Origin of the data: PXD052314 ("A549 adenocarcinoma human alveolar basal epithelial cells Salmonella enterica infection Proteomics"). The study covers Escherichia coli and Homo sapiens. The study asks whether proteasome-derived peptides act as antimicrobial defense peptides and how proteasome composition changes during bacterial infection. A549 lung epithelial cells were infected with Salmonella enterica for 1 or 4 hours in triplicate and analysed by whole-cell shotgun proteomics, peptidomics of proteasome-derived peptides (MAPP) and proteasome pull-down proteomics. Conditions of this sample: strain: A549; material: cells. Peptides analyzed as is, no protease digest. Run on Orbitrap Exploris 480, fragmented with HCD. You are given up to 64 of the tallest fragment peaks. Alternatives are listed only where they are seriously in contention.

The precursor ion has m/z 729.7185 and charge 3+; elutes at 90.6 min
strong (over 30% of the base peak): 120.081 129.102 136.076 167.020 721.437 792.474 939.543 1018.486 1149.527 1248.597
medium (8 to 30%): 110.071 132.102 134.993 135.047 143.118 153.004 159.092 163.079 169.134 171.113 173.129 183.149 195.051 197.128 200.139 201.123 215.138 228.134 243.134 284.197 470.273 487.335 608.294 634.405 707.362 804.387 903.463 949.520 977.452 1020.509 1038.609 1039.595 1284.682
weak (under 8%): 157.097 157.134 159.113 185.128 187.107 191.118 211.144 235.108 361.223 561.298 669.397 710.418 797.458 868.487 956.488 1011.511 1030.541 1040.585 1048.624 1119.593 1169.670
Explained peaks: 120.081 -> immonium F, 129.102 -> int. GV-CO, 157.097 -> int. GV, 200.139 -> y2-H2O, 201.123 -> y2-NH3, 235.108 -> int. SF, 361.223 -> y6^2, 470.273 -> y8^2, 487.335 -> y4, 561.298 -> b5, 634.405 -> y5, 721.437 -> y6, 792.474 -> y7, 804.387 -> b7, 903.463 -> b8, 939.543 -> y8, 956.488 -> y17^2, 1018.486 -> b9, 1038.609 -> y9, 1149.527 -> b10, 1248.597 -> b11, 1284.682 -> y11
Proposed sequence: KFGVEQDVDMVFASFIRKA
Conf.: strong
Calculated mass: 2186.1194 Da | Error: +6.5 ppm | Explained intensity: 57% | Bonds covered: 11 of 18 | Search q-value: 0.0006 | Taxon: Homo sapiens